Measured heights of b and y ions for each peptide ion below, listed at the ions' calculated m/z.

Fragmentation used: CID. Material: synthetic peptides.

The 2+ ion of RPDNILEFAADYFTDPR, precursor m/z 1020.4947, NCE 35
BEGIN PEAKS
369.188	30 = b3
798.378	180 = y6
827.399	10 = b14++
838.442	30 = b7
893.918	10 = y15++
913.405	30 = y7
933.439	20 = b16++
984.442	40 = y8
985.510	40 = b8
1202.548	30 = y10
1242.611	220 = b11
1671.801	60 = y14
1768.818	1000 = b15
1786.828	50 = y15
END PEAKS

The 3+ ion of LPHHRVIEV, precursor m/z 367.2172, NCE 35
BEGIN PEAKS
118.086	40 = y1
211.144	10 = b2
427.261	80 = b7++
445.254	40 = y7++
485.262	90 = b4
491.783	1000 = b8++
493.780	140 = y8++
END PEAKS

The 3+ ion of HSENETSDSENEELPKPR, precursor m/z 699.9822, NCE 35
BEGIN PEAKS
225.098	40 = b2
249.163	60 = y4++
272.172	190 = y2
305.705	110 = y5++
354.141	20 = b3
370.227	60 = y6++
400.267	50 = y3
434.748	30 = y7++
450.670	30 = b8++
468.184	40 = b4
491.769	120 = y8++
494.186	20 = b9++
497.319	1000 = y4
556.291	50 = y9++
558.707	20 = b10++
597.226	130 = b5
599.807	360 = y10++
610.404	260 = y5
615.729	30 = b11++
657.320	90 = y11++
680.250	280 = b12++
739.446	210 = y6
744.771	60 = b13++
751.360	130 = y13++
785.306	50 = b7
801.314	20 = b14++
815.881	40 = y14++
849.840	20 = b15++
868.489	80 = y7
872.903	150 = y15++
900.333	180 = b8
937.424	310 = y16++
962.414	20 = b17++
980.940	500 = y17++
982.532	250 = y8
987.365	80 = b9
1111.574	30 = y9
1116.408	110 = b10
1198.606	30 = y10
1230.451	40 = b11
1359.493	30 = b12
1488.536	50 = b13
1601.620	40 = b14
END PEAKS

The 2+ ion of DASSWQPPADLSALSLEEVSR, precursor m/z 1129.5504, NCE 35
BEGIN PEAKS
490.262	30 = y4
547.215	40 = b5
619.305	40 = y5
675.273	130 = b6
732.389	30 = y6
772.326	10 = b7
792.417	280 = y15++
819.421	170 = y7
856.447	40 = y16++
932.505	80 = y8
940.416	20 = b9
949.486	50 = y17++
993.002	10 = y18++
1003.542	50 = y9
1036.518	50 = y19++
1055.443	20 = b10
1072.037	30 = y20++
1090.574	90 = y10
1168.527	30 = b11
1203.658	50 = y11
1255.559	20 = b12
1318.685	50 = y12
1326.596	20 = b13
1439.680	60 = b14
1486.775	60 = y14
1526.712	10 = b15
1583.828	1000 = y15
1639.796	10 = b16
1711.886	50 = y16
1768.839	20 = b17
1996.950	10 = b19
END PEAKS

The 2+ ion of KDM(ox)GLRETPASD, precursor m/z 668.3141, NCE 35
BEGIN PEAKS
221.077	94 = y2
244.129	125 = b2
389.167	594 = y4
473.235	31 = y9++
474.234	62 = b8++
490.214	188 = y5
522.761	62 = b9++
546.753	31 = y10++
558.279	688 = b10++
561.270	156 = b5
601.795	1000 = b11++
604.267	62 = y11++
619.257	62 = y6
717.371	94 = b6
775.358	125 = y7
846.414	219 = b7
888.442	31 = y8
945.464	188 = y9
947.461	469 = b8
1092.499	438 = y10
1115.551	94 = b10
1207.526	469 = y11
END PEAKS

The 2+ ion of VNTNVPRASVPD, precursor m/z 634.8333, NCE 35
BEGIN PEAKS
214.119	20 = b2
231.098	420 = y2
315.166	10 = b3
330.166	30 = y3
371.198	10 = y7++
391.219	10 = b7++
417.198	20 = y4
429.209	30 = b4
470.254	30 = b9++
488.235	20 = y5
519.788	60 = b10++
528.278	200 = b5
568.315	230 = b11++
585.299	30 = y11++
625.330	520 = b6
644.336	10 = y6
741.389	340 = y7
781.432	10 = b7
840.457	30 = y8
852.469	20 = b8
939.501	40 = b9
954.500	20 = y9
1038.569	1000 = b10
1055.548	30 = y10
END PEAKS

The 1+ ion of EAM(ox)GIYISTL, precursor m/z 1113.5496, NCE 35
BEGIN PEAKS
348.122	10 = b3
518.228	130 = b5
596.329	130 = y5
681.291	350 = b6
766.435	230 = y7
794.375	1000 = b7
881.407	230 = b8
913.470	80 = y8
982.455	430 = b9
984.507	30 = y9
END PEAKS

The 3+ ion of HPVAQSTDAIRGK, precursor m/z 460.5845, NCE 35
BEGIN PEAKS
204.134	20 = y2
235.119	70 = b2
267.145	10 = b5++
272.682	120 = y5++
310.661	10 = b6++
330.195	30 = y6++
334.187	20 = b3
360.235	40 = y3
361.185	10 = b7++
380.719	50 = y7++
405.224	30 = b4
418.698	20 = b8++
424.235	50 = y8++
473.319	80 = y4
488.265	20 = y9++
510.759	30 = b10++
523.783	60 = y10++
533.283	70 = b5
544.357	100 = y5
573.317	130 = y11++
588.810	20 = b11++
617.320	50 = b12++
620.315	40 = b6
621.844	1000 = y12++
659.383	170 = y6
760.431	30 = y7
836.390	30 = b8
847.463	10 = y8
END PEAKS

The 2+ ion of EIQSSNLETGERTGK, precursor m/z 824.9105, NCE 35
BEGIN PEAKS
305.182	74 = y3
371.193	74 = b3
461.283	333 = y4
590.326	74 = y5
596.302	74 = y11++
639.818	333 = y12++
647.347	444 = y6
659.299	74 = b6
703.847	778 = y13++
748.395	1000 = y7
751.858	37 = b14++
760.389	481 = y14++
772.384	148 = b7
877.437	629 = y8
901.426	111 = b8
990.521	370 = y9
1002.474	37 = b9
1104.564	370 = y10
1188.538	74 = b11
1191.596	333 = y11
1278.628	593 = y12
1344.639	111 = b12
1406.687	74 = y13
1445.687	37 = b13
1502.708	74 = b14
END PEAKS

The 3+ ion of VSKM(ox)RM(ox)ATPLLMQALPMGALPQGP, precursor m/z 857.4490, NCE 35
BEGIN PEAKS
398.203	170 = y4
469.233	20 = b8++
511.287	20 = y5
574.302	10 = b10++
582.325	20 = y6
630.844	30 = b11++
696.364	50 = b12++
760.393	20 = b13++
765.375	10 = b6
770.387	10 = y8
795.912	20 = b14++
836.412	50 = b7
867.439	60 = y9
966.501	40 = b17++
980.523	20 = y10
1030.530	90 = b19++
1055.055	30 = y20++
1087.072	1000 = b20++
1199.628	190 = b22++
1228.138	150 = b23++
END PEAKS

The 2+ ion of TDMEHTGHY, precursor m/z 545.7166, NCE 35
BEGIN PEAKS
182.081	50 = y1
217.082	150 = b2
307.638	70 = y5++
319.140	90 = y2
348.122	70 = b3
358.139	10 = b6++
372.159	20 = y6++
376.162	130 = y3
437.679	1000 = y7++
455.180	650 = b8++
477.209	350 = y4
495.193	250 = y8++
614.224	640 = b5
715.272	90 = b6
743.311	250 = y6
772.293	60 = b7
874.351	280 = y7
909.352	130 = b8
989.378	20 = y8
END PEAKS